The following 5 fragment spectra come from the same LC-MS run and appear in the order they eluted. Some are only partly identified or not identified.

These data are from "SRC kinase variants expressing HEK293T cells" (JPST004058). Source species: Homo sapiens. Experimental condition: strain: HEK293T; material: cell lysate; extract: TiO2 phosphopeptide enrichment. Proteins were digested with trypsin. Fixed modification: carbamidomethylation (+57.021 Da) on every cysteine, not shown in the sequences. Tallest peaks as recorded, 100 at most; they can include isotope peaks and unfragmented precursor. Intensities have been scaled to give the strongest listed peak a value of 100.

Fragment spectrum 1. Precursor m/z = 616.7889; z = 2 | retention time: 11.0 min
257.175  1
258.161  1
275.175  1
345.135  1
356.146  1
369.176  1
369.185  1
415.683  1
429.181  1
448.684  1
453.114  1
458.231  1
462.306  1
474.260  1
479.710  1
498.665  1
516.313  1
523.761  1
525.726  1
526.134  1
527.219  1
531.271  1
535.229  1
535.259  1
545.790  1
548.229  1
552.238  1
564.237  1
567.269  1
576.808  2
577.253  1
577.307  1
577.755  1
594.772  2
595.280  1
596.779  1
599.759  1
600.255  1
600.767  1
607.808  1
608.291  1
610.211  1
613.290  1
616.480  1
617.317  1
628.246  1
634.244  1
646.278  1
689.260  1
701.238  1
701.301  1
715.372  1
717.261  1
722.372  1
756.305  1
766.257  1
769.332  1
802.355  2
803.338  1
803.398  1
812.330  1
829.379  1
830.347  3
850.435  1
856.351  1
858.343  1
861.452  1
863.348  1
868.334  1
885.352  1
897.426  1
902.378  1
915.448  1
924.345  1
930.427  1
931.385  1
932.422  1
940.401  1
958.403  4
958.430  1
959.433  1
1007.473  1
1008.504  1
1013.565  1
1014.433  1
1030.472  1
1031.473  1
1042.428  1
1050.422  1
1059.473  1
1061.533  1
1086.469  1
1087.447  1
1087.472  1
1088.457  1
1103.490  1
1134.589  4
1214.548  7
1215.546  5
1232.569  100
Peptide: TTDRY[Phospho]IQQK
Estimated probability: 90%
Other possibilities: -
Annotation: 275.18 y2, 415.68 b6 2+, 458.23 y6 2+, 479.71 b7 2+, 516.31 y4, 535.23 b8-NH3 2+, 717.26 b5, 802.36 a6, 812.33 b6-H2O, 830.35 b6, 915.45 y6, 940.40 b7-H2O, 958.40 b7, 1030.47 y7, 1031.47 y7 isotope, 1086.47 b8, 1087.47 b8 isotope, 1232.57 parent

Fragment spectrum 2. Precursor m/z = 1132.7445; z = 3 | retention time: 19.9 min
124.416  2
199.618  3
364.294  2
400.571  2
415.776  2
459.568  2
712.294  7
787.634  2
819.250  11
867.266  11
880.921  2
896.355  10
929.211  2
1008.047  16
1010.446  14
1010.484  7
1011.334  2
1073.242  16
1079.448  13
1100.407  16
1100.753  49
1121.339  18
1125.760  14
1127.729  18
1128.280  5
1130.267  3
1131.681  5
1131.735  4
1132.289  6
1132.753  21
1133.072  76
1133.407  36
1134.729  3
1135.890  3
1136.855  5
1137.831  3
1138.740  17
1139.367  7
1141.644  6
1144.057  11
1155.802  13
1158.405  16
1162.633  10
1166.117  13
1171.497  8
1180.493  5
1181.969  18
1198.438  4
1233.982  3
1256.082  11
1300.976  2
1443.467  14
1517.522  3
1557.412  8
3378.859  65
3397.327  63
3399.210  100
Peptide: no peptide assigned

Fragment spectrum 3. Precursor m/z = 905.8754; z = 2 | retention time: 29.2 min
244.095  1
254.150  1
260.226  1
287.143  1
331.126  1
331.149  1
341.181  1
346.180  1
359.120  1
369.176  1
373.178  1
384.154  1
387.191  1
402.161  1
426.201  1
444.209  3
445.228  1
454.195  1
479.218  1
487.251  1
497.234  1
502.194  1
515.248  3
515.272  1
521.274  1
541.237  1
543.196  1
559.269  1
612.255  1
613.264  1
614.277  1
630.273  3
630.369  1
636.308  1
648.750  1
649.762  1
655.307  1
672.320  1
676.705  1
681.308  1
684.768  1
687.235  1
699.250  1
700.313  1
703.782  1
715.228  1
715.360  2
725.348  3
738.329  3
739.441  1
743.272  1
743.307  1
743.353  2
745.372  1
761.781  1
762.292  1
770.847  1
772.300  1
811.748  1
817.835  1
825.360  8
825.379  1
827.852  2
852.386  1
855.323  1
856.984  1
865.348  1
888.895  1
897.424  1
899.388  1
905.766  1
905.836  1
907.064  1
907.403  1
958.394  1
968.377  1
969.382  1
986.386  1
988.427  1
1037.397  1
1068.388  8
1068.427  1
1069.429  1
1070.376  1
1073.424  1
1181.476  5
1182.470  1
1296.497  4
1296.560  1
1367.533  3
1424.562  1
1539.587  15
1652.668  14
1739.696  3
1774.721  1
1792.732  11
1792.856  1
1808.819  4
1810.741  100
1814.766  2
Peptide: ASLNGADIY[Phospho]SGCCTLK at M+1
Estimated probability: 90%
Other possibilities: -
Annotation: 254.15 b3-H2O, 369.18 b4-NH3, 426.20 b5-NH3, 497.23 b6-NH3, 521.27 y4, 612.26 b7-NH3, 613.26 b7-NH3 isotope, 648.75 y10 2+, 681.31 y5, 703.78 y12-H2O 2+, 725.35 b8-NH3, 738.33 y6, 817.84 y14-NH3 2+, 825.36 y7, 968.38 b9-NH3, 969.38 b9-NH3 isotope, 1068.39 y8, 1181.48 y9, 1182.47 y9 isotope, 1296.50 y10, 1367.53 y11, 1424.56 y12

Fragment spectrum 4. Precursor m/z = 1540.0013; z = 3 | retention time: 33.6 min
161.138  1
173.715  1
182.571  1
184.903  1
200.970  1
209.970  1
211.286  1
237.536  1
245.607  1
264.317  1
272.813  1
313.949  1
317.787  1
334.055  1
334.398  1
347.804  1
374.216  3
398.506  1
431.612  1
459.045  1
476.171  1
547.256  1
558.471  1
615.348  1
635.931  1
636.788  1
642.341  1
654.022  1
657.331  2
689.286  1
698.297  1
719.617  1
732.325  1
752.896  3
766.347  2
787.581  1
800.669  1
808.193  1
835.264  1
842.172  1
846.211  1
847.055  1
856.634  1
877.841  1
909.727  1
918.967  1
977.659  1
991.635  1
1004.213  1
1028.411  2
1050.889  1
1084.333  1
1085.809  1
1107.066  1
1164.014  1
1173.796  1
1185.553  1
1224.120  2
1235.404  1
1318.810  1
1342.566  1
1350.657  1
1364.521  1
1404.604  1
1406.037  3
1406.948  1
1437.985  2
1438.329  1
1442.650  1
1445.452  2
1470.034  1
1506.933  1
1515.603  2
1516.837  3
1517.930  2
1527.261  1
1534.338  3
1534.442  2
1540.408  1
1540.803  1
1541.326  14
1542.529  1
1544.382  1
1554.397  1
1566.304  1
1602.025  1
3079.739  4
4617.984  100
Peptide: unknown

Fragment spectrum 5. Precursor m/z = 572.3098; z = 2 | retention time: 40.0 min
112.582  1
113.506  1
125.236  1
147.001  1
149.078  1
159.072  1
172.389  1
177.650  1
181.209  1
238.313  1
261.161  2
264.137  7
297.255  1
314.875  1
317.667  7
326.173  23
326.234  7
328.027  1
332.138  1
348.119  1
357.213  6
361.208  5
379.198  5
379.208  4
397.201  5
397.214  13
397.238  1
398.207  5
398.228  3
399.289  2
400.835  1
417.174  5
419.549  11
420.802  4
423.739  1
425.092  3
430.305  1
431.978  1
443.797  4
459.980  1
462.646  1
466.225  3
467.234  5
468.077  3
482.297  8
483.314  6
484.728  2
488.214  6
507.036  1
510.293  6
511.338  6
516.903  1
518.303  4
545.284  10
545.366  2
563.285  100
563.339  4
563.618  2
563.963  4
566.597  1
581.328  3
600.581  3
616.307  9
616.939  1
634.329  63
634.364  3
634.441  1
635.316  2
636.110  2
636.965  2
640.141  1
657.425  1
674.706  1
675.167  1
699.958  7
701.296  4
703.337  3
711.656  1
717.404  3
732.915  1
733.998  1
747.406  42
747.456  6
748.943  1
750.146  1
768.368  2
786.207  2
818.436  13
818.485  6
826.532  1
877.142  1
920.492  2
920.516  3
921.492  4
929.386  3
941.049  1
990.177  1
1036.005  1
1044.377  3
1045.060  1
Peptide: unidentified